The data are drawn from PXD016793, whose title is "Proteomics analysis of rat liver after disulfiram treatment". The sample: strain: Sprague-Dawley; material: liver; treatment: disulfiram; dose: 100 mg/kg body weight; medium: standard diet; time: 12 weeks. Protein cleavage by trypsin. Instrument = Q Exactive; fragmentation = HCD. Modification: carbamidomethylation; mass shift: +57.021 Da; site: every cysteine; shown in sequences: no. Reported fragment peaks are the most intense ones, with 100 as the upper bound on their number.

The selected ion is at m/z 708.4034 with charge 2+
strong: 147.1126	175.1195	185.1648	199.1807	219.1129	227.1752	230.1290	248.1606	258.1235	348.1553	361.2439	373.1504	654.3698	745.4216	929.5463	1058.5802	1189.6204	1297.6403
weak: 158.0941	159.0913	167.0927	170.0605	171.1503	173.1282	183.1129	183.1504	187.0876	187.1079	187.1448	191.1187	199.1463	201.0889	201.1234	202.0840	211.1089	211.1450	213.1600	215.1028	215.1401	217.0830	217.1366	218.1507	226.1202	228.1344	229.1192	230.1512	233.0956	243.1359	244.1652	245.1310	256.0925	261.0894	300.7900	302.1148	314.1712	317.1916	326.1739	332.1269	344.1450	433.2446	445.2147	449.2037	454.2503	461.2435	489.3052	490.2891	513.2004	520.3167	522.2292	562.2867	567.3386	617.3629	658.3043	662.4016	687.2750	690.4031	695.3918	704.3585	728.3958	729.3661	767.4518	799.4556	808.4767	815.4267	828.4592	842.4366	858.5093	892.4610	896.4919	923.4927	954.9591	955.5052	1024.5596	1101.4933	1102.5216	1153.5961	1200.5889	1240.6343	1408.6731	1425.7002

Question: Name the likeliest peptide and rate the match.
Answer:
1. IIMEAIQQATVAK 0.99

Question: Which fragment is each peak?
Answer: a2 = 199.18; b2 = 227.18; y11 = 1189.62; y1 = 147.11; y10 = 1058.58; y7 = 745.42; y9 = 929.55; y8 = 858.51; internal MEA = 332.13; y2-NH3 = 201.12; y2 = 218.15; y6 = 617.36; internal IMEA = 445.21; y7-NH3 = 728.40; internal EAI = 314.17; y5 = 489.31
Probably co-isolated: AWDVEVQGSEQELSLHAAR, charge 3, m/z 709.02; its peaks: y1 = 175.12; b2 = 258.12; y3 = 317.19; b3 = 373.15; y4 = 454.25; y5 = 567.34; y6 = 654.37; y7 = 767.45; y8 = 896.49; y9 = 1024.56; b10 = 1101.49; y10 = 1153.60; y11 = 1240.63